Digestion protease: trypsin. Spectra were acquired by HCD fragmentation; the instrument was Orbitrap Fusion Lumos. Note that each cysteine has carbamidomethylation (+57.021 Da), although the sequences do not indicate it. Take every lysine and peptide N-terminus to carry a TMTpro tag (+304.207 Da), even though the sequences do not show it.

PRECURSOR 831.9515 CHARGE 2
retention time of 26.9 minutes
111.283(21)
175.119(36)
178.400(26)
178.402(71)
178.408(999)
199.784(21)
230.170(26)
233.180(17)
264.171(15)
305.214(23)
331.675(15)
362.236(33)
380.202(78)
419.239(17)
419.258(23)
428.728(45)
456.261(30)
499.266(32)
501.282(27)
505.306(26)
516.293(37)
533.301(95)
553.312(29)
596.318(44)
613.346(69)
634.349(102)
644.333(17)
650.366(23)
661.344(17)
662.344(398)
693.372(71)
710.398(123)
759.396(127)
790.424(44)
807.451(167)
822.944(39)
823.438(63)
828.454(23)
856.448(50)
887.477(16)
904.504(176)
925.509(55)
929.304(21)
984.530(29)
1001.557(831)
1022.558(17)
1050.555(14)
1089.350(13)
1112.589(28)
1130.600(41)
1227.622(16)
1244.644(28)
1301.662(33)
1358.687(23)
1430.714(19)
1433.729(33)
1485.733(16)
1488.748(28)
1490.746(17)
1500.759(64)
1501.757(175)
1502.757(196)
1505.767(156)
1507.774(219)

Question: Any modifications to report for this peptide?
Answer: The answer is no.

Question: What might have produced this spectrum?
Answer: {"GGNEPPPPPPPFR": "very strong"}

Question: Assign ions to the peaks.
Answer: 175.119 y1 +R, 419.239 y3 +PF, 516.293 y4 +P, 613.346 y5 +P, 710.398 y6 +P, 807.451 y7 +P, 904.504 y8 +P, 1001.557 y9 +P, 501.282 y9++, 1130.600 y10 +E, 1301.662 y12 +GN, 362.236 b1 +G, 419.258 b2 +G, 533.301 b3 +N, 662.344 b4 +E, 759.396 b5 +P, 856.448 b6 +P, 1050.555 b8 +PP, 499.266 y4-NH3, 596.318 y5-NH3, 693.372 y6-NH3, 790.424 y7-NH3, 887.477 y8-NH3, 984.530 y9-NH3, 1112.589 y10-H2O, 644.333 b4-H2O, 1227.622 b10-NH3, 505.306 a3, 634.349 a4, 828.454 a6, 1022.558 a8, 822.944 p-H2O++, 823.438 p-NH3++, 305.214 tag ion

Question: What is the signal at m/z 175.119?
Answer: m/z 175.119 is y1: the last residue (R), charge 1+.

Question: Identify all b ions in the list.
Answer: b1, b2, b3, b4, b5, b6 and b8.

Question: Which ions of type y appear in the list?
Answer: y1, y3, y4, y5, y6, y7, y8, y9, y10 and y12.

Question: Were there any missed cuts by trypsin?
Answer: Count: 0.